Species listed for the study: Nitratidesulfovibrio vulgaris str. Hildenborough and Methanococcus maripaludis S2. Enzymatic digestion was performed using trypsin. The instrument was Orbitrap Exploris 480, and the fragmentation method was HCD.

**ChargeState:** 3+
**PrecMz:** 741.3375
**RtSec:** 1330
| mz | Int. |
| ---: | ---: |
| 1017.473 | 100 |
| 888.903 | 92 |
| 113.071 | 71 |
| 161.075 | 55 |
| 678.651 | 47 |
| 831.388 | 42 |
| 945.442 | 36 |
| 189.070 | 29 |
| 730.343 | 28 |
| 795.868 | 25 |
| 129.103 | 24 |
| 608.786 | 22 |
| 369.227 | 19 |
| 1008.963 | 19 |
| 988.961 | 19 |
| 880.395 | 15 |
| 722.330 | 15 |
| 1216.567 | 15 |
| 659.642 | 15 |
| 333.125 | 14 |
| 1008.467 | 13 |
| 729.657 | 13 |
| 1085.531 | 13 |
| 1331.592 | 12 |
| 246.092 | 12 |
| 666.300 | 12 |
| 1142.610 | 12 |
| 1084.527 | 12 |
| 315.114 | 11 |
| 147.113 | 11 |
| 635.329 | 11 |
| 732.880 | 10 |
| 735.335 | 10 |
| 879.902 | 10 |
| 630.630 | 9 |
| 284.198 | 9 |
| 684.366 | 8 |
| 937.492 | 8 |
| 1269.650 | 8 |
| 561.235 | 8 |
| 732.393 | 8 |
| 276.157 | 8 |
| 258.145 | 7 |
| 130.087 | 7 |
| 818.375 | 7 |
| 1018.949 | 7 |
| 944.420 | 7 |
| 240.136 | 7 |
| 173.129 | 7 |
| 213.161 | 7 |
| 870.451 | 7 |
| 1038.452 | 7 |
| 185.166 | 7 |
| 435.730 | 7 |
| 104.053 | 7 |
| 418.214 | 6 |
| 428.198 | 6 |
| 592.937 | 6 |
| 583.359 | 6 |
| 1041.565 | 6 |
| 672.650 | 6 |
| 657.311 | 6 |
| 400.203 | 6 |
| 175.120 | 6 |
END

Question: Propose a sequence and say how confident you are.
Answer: GMGSIDAMKDGSSDRYFQEK (confident)

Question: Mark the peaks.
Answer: 147.113 (y(1) +K), 276.157 (y(2) +E), 870.451 (y(6)), 435.730 (y(6)²⁺), 1216.567 (y(10)), 608.786 (y(10)²⁺), 1331.592 (y(11) +D), 666.300 (y(11)²⁺), 730.343 (y(12)²⁺ +K), 795.868 (y(13)²⁺ +M), 831.388 (y(14)²⁺ +A), 888.903 (y(15)²⁺ +D), 945.442 (y(16)²⁺ +I), 988.961 (y(17)²⁺ +S), 659.642 (y(17)³⁺), 1017.473 (y(18)²⁺ +G), 678.651 (y(18)³⁺), 722.330 (y(19)³⁺ +M), 189.070 (b(2) +GM), 246.092 (b(3) +G), 333.125 (b(4) +S), 561.235 (b(6) +ID), 1038.452 (b(19)²⁺), 129.103 (y(1)-H2O), 130.087 (y(1)-NH3), 258.145 (y(2)-H2O), 879.902 (y(15)-H2O²⁺), 880.395 (y(15)-NH3²⁺), 1008.467 (y(18)-H2O²⁺), 1008.963 (y(18)-NH3²⁺), 315.114 (b(4)-H2O), 428.198 (b(5)-H2O), 161.075 (a(2)), 735.335 (precursor-H2O³⁺), 104.053 (imm. M)
Probably co-isolated: NPQTDETITLPPR (2+), giving 175.120 (y(1)), 369.227 (y(3)), 583.359 (y(5)), 1041.565 (y(9)), 1142.610 (y(10))